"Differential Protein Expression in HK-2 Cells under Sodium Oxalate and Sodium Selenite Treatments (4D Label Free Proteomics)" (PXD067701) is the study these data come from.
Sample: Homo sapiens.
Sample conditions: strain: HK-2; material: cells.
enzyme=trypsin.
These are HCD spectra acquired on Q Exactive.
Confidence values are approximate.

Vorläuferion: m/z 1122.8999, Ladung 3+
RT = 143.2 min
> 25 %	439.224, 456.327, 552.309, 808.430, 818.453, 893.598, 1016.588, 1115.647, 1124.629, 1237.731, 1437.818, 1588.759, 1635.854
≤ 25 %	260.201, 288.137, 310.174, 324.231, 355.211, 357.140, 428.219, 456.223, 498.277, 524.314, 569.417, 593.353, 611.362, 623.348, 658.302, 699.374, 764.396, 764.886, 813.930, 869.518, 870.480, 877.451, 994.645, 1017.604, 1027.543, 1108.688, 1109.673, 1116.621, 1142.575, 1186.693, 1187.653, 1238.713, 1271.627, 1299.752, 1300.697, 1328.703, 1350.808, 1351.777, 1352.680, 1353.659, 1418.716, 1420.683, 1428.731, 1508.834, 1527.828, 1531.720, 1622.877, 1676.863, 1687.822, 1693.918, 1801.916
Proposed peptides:
1. QSSAVMALQEASEAYLVGLFEDTNLC[+57.0215]AIHAK - 60%
Precursor neutral mass: 3365.678 Da
Ions assigned:
ion	m/z
y3	355.211
b4-NH3	357.140
b7-NH3	658.302
y6	699.374
y9	1027.543
y10	1142.575
y11	1271.627
y14	1588.759
y15	1687.822